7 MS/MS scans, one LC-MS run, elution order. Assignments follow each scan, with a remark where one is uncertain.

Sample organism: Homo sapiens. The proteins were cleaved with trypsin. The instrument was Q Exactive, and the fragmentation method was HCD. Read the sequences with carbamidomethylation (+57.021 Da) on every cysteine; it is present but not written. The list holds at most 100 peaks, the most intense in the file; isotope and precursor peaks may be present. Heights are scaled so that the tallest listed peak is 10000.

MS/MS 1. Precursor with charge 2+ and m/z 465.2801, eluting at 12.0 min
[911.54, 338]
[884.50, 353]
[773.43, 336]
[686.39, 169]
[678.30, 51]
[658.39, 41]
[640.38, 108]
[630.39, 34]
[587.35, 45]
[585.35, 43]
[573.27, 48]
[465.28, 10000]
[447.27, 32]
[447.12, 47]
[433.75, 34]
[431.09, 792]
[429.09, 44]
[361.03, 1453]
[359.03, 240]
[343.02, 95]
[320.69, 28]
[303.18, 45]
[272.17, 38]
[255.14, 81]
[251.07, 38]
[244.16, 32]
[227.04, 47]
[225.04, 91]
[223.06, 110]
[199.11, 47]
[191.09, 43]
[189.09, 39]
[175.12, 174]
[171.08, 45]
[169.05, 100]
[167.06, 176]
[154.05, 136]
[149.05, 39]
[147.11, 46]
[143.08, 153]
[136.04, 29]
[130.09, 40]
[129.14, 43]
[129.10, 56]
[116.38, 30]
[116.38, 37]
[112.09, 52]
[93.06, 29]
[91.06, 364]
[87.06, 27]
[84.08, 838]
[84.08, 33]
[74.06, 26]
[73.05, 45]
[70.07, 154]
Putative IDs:
1) [Dimethyl]-KSTGGKAPR - 85%
Elemental formula: C39H72N14O12; Monoisotopic mass: 928.5454 Da; Error: +0.3 ppm; Matched intensity: 69%; Bonds covered: 6 of 8; Observed mass: 928.546 Da; Order taken from the database: G4-K6
Explained peaks: 70.07 -> imm. P; 74.06 -> imm. T; 84.08 -> imm. K-NH3; 112.09 -> imm. R-NH3; 129.14 -> a1; 175.12 -> y1; 244.16 -> b2; 255.14 -> y2-NH3; 272.17 -> y2; 320.69 -> b7-H2O^2+; 465.28 -> parent^2+; 585.35 -> y6; 587.35 -> b6; 640.38 -> b7-H2O; 658.39 -> b7; 686.39 -> y7; 773.43 -> y8

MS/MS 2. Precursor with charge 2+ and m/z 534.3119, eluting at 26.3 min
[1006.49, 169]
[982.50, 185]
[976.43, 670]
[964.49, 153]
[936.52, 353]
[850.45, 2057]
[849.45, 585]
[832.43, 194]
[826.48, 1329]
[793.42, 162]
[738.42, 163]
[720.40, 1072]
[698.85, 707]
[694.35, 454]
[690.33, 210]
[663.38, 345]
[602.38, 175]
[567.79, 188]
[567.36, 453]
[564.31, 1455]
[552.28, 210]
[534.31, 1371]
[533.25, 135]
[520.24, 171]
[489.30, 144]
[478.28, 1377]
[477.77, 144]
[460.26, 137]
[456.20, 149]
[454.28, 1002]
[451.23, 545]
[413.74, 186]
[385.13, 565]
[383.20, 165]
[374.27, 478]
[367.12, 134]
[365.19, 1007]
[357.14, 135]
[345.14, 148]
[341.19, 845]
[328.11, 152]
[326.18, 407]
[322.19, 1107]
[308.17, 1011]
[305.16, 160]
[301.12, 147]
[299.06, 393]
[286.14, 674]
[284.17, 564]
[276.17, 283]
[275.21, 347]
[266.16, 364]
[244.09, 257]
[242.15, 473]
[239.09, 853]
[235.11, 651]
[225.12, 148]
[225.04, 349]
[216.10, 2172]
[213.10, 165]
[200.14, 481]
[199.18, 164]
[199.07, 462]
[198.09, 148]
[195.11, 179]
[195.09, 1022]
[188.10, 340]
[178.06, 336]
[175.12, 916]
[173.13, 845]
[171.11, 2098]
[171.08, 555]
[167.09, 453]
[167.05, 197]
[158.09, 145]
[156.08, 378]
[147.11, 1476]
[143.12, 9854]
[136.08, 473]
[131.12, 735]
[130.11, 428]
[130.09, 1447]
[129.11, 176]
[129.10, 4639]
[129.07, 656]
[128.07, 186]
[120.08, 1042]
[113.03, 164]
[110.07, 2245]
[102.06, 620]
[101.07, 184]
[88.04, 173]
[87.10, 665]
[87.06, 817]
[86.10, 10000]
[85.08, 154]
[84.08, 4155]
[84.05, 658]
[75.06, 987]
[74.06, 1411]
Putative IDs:
1) IQSHLDVKK - 90%
Elemental formula: C47H82N14O14; Monoisotopic mass: 1066.6135 Da; Error: -4.0 ppm; Matched intensity: 39%; Bonds covered: 7 of 8; Taxon: Homo sapiens; Observed mass: 1066.609 Da; Specificity: one end was not made by the enzyme; Order taken from the database: S3-H4
Explained peaks: 84.05 -> imm. Q-NH3; 84.08 -> imm. K-NH3; 85.08 -> imm. K-NH3 13C; 86.10 -> imm. L/I; 87.10 -> imm. L/I 13C; 88.04 -> imm. D; 101.07 -> imm. Q; 110.07 -> imm. H; 129.10 -> y1-H2O; 130.09 -> y1-NH3; 130.11 -> y1-H2O 13C; 147.11 -> y1; 225.12 -> b2-NH3; 242.15 -> b2; 275.21 -> y2; 374.27 -> y3; 413.74 -> y7^2+; 477.77 -> y8^2+; 489.30 -> y4; 534.31 -> parent^2+; 602.38 -> y5; 694.35 -> b6; 793.42 -> b7; 826.48 -> y7; 936.52 -> y8-H2O

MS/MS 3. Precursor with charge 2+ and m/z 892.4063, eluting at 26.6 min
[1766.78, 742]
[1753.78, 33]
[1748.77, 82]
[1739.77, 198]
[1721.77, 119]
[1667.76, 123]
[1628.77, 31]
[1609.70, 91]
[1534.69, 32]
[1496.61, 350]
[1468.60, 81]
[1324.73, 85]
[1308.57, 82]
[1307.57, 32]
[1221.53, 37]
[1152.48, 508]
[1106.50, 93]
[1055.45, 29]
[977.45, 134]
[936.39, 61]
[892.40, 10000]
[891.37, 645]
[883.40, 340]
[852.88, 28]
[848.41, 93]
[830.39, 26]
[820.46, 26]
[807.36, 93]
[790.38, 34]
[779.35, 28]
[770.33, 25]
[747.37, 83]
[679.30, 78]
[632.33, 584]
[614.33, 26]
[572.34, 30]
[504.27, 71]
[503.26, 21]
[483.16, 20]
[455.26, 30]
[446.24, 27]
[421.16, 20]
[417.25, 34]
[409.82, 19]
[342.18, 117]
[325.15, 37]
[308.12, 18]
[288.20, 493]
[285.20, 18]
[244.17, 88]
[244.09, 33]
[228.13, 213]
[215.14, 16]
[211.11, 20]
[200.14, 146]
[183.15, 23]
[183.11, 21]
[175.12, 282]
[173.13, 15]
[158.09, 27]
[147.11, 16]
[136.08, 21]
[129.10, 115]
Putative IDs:
1) NLNLSNEETDQSEIR + a sodium ion in place of a proton (+21.982 Da) (site open) - 90%
Taxon: Homo sapiens; Observed mass: 1782.798 Da
Explained peaks: 158.09 -> y1-NH3; 175.12 -> y1; 200.14 -> a2; 211.11 -> b2-NH3; 228.13 -> b2; 244.09 -> int(DQ); 288.20 -> y2; 325.15 -> b3-NH3; 342.18 -> b3; 417.25 -> y3; 455.26 -> b4; 504.27 -> y4; 614.33 -> y5-H2O; 632.33 -> y5; 747.37 -> y6; 770.33 -> y13-NH3^2+; 807.36 -> b7; 848.41 -> y7; 883.40 -> parent-H2O^2+; 892.40 -> parent^2+; 936.39 -> b8; 977.45 -> y8; 1152.48 -> b10; 1496.61 -> b13; 1609.70 -> b14

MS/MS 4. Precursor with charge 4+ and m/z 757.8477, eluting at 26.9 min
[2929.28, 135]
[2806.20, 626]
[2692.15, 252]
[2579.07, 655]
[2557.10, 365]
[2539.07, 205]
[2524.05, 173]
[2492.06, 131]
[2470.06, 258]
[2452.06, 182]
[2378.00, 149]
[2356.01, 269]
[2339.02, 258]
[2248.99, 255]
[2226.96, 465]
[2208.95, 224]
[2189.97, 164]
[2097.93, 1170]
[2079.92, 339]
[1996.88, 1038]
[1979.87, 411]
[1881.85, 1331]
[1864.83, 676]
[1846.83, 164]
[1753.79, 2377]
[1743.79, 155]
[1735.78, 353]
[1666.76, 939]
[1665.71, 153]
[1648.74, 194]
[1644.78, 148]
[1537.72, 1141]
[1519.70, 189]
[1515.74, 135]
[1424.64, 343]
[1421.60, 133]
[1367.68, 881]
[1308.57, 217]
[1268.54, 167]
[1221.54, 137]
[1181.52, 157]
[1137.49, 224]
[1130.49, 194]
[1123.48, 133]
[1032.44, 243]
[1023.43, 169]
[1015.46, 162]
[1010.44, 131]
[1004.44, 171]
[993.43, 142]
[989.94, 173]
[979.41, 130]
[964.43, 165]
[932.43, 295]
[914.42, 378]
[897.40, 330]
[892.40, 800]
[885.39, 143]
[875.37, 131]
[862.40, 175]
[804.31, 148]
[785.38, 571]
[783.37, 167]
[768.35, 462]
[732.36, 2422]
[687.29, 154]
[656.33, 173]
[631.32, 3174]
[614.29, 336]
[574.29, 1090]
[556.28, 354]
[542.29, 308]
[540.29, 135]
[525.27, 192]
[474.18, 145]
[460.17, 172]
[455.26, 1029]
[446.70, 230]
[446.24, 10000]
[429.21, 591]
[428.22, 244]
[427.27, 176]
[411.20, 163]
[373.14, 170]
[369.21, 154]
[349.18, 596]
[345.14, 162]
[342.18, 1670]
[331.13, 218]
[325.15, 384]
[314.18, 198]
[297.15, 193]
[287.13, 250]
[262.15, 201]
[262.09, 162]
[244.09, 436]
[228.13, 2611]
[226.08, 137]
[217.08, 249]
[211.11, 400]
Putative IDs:
1) NLNLSNEETDQSEIRM[Oxidation]SGTCTGQPSSR isolated at M+1 - 85%
2) NLNLSNEETDQ[Deamidated]SEIRM[Oxidation]SGTCTGQPSSR - 5%
Elemental formula: C117H195N39O51S2; Monoisotopic mass: 3026.3306 Da; Matched intensity: 60%; Bonds covered: 16 of 26; Taxon: Homo sapiens; Observed mass: 3027.362 Da (M+1 peak); Order taken from the database: N1-L2, N6-E7, T9-D10, Q11-M16, S17-G18, S26-R27
Explained peaks for the first candidate: 211.11 -> b2-NH3; 217.08 -> int(TD); 226.08 -> int(NE-H2O); 228.13 -> b2; 244.09 -> int(NE); 262.09 -> int(TC); 262.15 -> y2; 287.13 -> int(TGQ); 314.18 -> a3; 325.15 -> b3-NH3; 331.13 -> int(SNE); 342.18 -> b3; 345.14 -> int(TDQ); 349.18 -> y3; 373.14 -> int(NEE); 427.27 -> a4; 428.22 -> y4-H2O; 429.21 -> y4-NH3; 446.24 -> y4; 446.70 -> y8^2+; 455.26 -> b4; 460.17 -> int(SNEE); 474.18 -> int(NEET); 525.27 -> b5-NH3; 542.29 -> b5; 556.28 -> y5-H2O; 574.29 -> y5; 614.29 -> y6-NH3; 631.32 -> y6; 732.36 -> y7; 768.35 -> b7-NH3; 785.38 -> b7; 875.37 -> y8-NH3; 892.40 -> y8; 897.40 -> b8-NH3; 914.42 -> b8; 993.43 -> y9; 1130.49 -> b10; 1137.49 -> y11

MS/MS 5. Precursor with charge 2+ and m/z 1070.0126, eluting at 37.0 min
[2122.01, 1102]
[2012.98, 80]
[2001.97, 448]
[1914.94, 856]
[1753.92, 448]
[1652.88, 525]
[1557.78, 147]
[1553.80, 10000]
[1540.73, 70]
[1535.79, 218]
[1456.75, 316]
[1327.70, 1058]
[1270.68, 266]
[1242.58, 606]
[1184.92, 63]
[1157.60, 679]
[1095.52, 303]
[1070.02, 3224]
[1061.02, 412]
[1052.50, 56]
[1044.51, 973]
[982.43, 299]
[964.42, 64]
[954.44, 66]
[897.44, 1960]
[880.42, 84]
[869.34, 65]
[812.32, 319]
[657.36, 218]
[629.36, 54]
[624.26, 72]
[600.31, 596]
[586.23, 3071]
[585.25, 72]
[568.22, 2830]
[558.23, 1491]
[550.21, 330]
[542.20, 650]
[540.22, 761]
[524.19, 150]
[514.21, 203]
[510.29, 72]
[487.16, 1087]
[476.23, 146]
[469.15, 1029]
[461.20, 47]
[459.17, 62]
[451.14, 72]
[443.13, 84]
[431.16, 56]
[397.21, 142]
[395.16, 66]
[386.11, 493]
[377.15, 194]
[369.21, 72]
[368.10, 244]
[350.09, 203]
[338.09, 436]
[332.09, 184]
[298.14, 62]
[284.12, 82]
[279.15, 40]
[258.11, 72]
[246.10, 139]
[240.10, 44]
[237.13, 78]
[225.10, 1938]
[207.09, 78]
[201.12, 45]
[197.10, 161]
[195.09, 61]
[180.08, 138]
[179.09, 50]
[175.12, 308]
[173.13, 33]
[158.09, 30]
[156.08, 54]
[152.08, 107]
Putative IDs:
1) HSCTVPEGLLFPAEYYVR isolated at M+1 - 90%
Elemental formula: C98H144N24O28S; Monoisotopic mass: 2137.0303 Da; Matched intensity: 48%; Bonds covered: 12 of 17; Taxon: Homo sapiens; Observed mass: 2138.011 Da (M+1 peak); Order taken from the database: H1-S2, P12-E14, Y15-V17
Explained peaks: 158.09 -> y1-NH3; 173.13 -> int(TV-CO); 175.12 -> y1; 197.10 -> a2; 201.12 -> int(TV); 207.09 -> b2-H2O; 225.10 -> b2; 284.12 -> int(PEG); 298.14 -> int(PAE); 397.21 -> int(PEGL); 461.20 -> int(PAEY); 510.29 -> int(PEGLL); 585.25 -> b5; 600.31 -> y4; 624.26 -> int(PAEYY); 657.36 -> int(PEGLLF); 880.42 -> y7-NH3; 897.44 -> y7; 1044.51 -> y8; 1061.02 -> parent-NH3^2+; 1157.60 -> y9; 1270.68 -> y10; 1327.70 -> y11; 1456.75 -> y12; 1535.79 -> y13-H2O; 1553.80 -> y13; 1652.88 -> y14; 1753.92 -> y15

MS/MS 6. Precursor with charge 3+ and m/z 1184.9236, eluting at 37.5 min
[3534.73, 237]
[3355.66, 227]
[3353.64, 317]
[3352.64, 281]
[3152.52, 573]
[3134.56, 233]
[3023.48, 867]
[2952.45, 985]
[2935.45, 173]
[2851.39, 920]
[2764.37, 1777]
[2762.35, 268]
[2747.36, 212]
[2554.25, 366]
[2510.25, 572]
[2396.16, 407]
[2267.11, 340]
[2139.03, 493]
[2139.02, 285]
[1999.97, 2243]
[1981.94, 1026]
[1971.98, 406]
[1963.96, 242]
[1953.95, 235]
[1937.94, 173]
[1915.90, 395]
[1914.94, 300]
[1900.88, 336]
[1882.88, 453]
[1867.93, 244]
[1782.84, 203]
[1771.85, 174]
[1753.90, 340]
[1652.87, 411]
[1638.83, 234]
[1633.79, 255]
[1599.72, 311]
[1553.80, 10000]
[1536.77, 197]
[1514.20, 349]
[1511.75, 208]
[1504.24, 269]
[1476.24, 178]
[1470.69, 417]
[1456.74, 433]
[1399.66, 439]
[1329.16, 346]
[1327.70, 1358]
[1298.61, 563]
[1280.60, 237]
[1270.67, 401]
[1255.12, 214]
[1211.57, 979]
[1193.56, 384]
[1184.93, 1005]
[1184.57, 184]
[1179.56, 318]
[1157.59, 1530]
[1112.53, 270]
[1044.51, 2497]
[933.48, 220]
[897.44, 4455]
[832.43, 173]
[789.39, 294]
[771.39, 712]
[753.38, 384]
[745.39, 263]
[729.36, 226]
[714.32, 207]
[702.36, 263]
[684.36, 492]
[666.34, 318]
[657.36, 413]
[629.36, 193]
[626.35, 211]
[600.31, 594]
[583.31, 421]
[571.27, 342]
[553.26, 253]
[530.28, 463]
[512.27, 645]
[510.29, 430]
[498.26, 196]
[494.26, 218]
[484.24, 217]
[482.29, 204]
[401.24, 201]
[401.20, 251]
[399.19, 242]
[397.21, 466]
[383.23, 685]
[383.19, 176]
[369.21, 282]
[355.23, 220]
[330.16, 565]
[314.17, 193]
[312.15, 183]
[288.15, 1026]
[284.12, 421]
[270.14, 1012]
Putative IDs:
1) SLSLEATSPLSAEKHSCTVPEGLLFPAEYYVR isolated at M+1 - 90%
Elemental formula: C159H247N39O51S; Monoisotopic mass: 3550.7654 Da; Matched intensity: 61%; Bonds covered: 18 of 31; Taxon: Homo sapiens; Observed mass: 3551.749 Da (M+1 peak); Order taken from the database: S1-S3, P9-A12, E13-S16, P26-A27, Y29-R32
Explained peaks: 270.14 -> b3-H2O; 284.12 -> int(PEG); 288.15 -> b3; 312.15 -> int(SLE-H2O); 314.17 -> int(LEA); 330.16 -> int(SLE); 369.21 -> int(PLSA); 383.19 -> int(VPEG); 383.23 -> b4-H2O; 397.21 -> int(PEGL); 401.20 -> int(SLEA); 401.24 -> b4; 498.26 -> int(PLSAE); 510.29 -> int(PEGLL); 512.27 -> b5-H2O; 530.28 -> b5; 583.31 -> b6-H2O; 600.31 -> y4; 626.35 -> int(PLSAEK); 657.36 -> int(PEGLLF); 684.36 -> b7-H2O; 702.36 -> b7; 729.36 -> y5; 771.39 -> b8-H2O; 789.39 -> b8; 897.44 -> y7; 1044.51 -> y8; 1157.59 -> b12; 1270.67 -> y10; 1327.70 -> y11; 1456.74 -> y12; 1476.24 -> y26^2+; 1511.75 -> y27^2+; 1536.77 -> y13-NH3; 1553.80 -> y13; 1638.83 -> b16; 1652.87 -> y14; 1753.90 -> y15; 1882.88 -> b18-NH3; 1981.94 -> b19-NH3; 2935.45 -> b28-NH3; 2952.45 -> b28; 3134.56 -> y28-NH3

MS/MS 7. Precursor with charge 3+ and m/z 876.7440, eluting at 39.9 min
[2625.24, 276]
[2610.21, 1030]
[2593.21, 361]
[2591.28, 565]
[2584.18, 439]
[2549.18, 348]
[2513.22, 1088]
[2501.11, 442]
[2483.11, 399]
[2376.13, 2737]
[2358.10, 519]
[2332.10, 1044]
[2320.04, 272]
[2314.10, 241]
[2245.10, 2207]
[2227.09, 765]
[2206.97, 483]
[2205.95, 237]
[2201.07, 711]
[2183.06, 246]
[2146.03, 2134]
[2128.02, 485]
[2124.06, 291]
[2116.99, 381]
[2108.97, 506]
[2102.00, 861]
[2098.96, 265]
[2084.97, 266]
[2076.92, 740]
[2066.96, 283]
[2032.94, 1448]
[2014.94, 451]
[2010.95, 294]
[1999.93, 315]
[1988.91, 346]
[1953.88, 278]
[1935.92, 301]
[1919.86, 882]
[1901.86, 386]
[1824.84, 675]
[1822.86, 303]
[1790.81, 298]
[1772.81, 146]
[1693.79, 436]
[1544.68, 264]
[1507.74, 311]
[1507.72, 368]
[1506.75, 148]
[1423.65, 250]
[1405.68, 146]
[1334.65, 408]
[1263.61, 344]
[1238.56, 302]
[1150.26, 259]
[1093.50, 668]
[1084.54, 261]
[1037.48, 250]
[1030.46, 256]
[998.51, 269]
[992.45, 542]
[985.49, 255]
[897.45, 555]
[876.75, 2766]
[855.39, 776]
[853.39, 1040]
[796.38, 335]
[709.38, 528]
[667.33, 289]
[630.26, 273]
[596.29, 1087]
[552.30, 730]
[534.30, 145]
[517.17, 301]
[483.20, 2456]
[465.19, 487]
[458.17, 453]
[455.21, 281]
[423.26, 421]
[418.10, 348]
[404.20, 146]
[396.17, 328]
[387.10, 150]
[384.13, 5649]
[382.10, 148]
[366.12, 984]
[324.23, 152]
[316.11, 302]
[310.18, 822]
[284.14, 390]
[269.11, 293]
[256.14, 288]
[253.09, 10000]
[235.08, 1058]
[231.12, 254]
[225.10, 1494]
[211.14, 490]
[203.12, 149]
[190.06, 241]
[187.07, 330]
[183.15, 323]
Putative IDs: unidentified
Observed mass: 2627.210 Da